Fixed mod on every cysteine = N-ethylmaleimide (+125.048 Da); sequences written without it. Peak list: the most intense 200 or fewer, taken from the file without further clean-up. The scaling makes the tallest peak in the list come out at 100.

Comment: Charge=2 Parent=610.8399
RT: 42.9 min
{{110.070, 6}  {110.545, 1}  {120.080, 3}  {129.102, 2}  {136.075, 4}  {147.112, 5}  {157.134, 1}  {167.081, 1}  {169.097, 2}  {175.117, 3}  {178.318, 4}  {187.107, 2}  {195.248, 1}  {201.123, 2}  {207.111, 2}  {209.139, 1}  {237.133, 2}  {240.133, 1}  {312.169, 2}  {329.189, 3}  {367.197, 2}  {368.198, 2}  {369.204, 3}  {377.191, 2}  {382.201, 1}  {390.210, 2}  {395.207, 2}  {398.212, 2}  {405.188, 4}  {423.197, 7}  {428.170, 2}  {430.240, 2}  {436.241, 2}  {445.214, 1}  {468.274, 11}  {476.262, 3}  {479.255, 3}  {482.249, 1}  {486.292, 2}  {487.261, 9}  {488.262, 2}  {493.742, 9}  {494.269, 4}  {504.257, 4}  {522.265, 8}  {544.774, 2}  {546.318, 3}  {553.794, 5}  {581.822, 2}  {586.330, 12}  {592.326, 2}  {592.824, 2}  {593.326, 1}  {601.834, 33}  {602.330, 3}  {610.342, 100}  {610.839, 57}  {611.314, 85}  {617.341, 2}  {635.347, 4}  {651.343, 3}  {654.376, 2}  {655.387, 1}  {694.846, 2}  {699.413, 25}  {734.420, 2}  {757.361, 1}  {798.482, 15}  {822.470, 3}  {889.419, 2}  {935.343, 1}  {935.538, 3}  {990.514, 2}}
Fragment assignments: 175.117 y1 | 329.189 y3 | 430.240 y4 | 487.261 y5 | 586.330 y6 | 699.413 y7 | 798.482 y8 | 935.538 y9 | 468.274 y9++ | 546.318 y11++ | 423.197 b4 | 522.265 b5 | 635.347 b6 | 734.420 b7 | 312.169 y3-NH3 | 405.188 b4-H2O | 504.257 b5-H2O | 617.341 b6-H2O | 494.269 a5 | 601.834 p-H2O++ | 610.839 p++ | 209.139 int VH-CO | 237.133 int VH | 110.070 imm H | 488.262 y5 M+1 | 602.330 p-H2O++ M+1
Match: EGVHVIVGTPGR (confidence 99%)
Elemental formula: C53H89N17O16; Error: -1.7 ppm; Intensity explained: 44%; Bonds covered: 9 of 11; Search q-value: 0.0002; Peptide ends: one end was not made by the enzyme

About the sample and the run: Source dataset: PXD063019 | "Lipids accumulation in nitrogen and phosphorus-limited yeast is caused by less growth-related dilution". The study's record names Yarrowia lipolytica and Rhodotorula toruloides. Experimental condition: strain: IFO0880; material: cells; method: label-free data-dependent acquisition, Orbitrap Fusion Lumos. Peptides were produced with trypsin as the protease. Precursors were fragmented using HCD.